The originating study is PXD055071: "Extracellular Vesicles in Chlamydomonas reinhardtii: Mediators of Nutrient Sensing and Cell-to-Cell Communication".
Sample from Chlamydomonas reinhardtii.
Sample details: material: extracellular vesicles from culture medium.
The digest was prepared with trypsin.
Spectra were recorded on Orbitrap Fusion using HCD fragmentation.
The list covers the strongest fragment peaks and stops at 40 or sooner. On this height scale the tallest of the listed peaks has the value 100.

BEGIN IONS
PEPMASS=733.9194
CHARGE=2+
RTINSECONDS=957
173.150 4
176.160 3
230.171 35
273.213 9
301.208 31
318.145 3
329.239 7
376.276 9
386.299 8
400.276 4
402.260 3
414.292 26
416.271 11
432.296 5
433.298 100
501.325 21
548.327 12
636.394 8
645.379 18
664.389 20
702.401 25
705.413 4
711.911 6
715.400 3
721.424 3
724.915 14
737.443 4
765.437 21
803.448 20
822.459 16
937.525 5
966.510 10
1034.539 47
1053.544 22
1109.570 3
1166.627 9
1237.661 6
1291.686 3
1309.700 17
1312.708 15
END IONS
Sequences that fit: {"[+229.1629]-AISYTGPN[+0.9840]GK[+229.1629]": "99%"}
Molecular formula: C60[13C]8H109N13[15N]2O20; Calculated mass: 1465.8182 Da; Error: +4.1 ppm; Explained intensity: 84%; Bonds covered: 9 of 9; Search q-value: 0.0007; Protein: Malate synthase (MS1, Q6X898); Protein positions: 142-151; Organism: Chlamydomonas reinhardtii; Neutral mass: 1465.824 Da; Order not fixed by the main ion series: none
Assigned peaks: y2 at 433.298 | b8 at 1034.539 | intact tag at 230.171 | b1 at 301.208 | b2 at 414.292 | y5 at 702.401 | y8 at 1053.544 | b5 at 765.437 | b3 at 501.325 | y6 at 803.448 | b4 at 664.389 | y4 at 645.379 | b6 at 822.459 | precursor-H2O^2 at 724.915 | y3 at 548.327 | y2-NH3 at 416.271 | y7 at 966.510 | a1 at 273.213 | y9 at 1166.627 | y1 at 376.276 | a2 at 386.299 | a4 at 636.394 | a5 at 737.443